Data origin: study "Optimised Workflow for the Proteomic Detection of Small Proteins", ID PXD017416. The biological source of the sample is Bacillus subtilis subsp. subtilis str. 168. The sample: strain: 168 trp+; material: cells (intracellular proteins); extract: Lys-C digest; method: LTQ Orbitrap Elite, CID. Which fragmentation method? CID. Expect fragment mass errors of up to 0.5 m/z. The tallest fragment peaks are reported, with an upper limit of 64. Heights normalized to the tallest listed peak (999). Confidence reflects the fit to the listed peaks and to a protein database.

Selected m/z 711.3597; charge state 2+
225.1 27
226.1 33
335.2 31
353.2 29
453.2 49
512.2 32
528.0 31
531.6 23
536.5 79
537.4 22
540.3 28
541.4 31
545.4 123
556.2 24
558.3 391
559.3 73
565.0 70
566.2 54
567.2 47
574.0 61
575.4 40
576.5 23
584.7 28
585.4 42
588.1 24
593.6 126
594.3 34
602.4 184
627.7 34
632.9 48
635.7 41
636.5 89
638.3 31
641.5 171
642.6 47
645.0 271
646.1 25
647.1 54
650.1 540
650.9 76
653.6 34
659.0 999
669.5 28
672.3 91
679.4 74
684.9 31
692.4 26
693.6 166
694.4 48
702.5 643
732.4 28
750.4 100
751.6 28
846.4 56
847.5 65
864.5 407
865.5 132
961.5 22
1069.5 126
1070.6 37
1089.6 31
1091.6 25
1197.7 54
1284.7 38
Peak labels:
ion	m/z
b13^2	659.0
prec-H2O^2	702.5
b13-H2O^2	650.1
b8	864.5
y6	558.3
b12^2	602.4
b8+i	865.5
y11	1069.5
b10^2	545.4
b7	750.4
y7	672.3
b6	679.4
y6+i	559.3
b8-NH3	847.5
b8-H2O	846.4
y12	1197.7
y13	1284.7
y11+i	1070.6
b3-H2O	335.2
b10	1089.6
b3	353.2
y6-H2O	540.3
b7-H2O	732.4
b7+i	751.6
b2	225.1
b9	961.5
Assignment: HSKPTQANPQGGIS
Confidence: near certain, 99%
Mods: none
Precursor mass error: -0.7 ppm
Bond coverage: 10 of 13
Observed mass: 1420.705 Da